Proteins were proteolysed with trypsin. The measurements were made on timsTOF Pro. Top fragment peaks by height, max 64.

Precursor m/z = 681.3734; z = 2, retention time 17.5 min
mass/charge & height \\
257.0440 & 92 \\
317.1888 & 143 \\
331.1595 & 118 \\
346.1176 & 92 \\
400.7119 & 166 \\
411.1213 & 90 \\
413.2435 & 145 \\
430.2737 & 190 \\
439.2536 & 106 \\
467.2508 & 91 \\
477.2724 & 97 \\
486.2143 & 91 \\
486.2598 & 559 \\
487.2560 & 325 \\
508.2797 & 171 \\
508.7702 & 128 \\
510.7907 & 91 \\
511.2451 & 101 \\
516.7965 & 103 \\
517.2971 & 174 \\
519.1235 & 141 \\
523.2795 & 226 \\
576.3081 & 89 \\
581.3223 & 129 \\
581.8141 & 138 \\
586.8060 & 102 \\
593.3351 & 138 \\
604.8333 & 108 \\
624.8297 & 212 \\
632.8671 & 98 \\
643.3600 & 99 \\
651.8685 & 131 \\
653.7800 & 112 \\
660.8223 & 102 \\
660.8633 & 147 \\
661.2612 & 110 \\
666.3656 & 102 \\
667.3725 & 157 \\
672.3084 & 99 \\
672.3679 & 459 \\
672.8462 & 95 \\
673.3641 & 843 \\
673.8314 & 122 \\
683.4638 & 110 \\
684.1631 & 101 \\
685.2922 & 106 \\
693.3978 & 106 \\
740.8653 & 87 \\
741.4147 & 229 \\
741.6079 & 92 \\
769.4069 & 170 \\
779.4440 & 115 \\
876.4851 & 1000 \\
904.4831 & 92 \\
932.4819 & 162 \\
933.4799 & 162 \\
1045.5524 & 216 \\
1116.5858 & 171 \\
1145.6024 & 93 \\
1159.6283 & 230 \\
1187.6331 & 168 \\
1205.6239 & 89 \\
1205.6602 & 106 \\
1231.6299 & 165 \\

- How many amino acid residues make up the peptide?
  12 amino acid residues.

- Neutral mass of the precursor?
  The value is 1360.732 Da, the product of (m/z − 1.00728) and 2.

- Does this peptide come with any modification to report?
  No modification to report.

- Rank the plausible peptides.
  ISERPSVYLAAR, secure

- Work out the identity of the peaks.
  y3 = 317.1888, y4-NH3 = 413.2435, y4 = 430.2737, b4 = 486.2598, y9-NH3^2 = 508.2797, y9^2 = 516.7965, b9^2 = 523.2795, y5-NH3 = 576.3081, y10^2 = 581.3223, y5 = 593.3351, y11^2 = 624.8297, prec-H2O^2 = 672.3679, a7 = 741.4147, b7 = 769.4069, y7 = 779.4440, y8 = 876.4851, a8 = 904.4831, b8 = 932.4819, b8 iso1 = 933.4799, b9 = 1045.5524, b10 = 1116.5858, a11 = 1159.6283, b11 = 1187.6331, y11-NH3 = 1231.6299

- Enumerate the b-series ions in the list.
  b4, b7, b8, b9, b10 and b11.

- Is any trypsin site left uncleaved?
  None.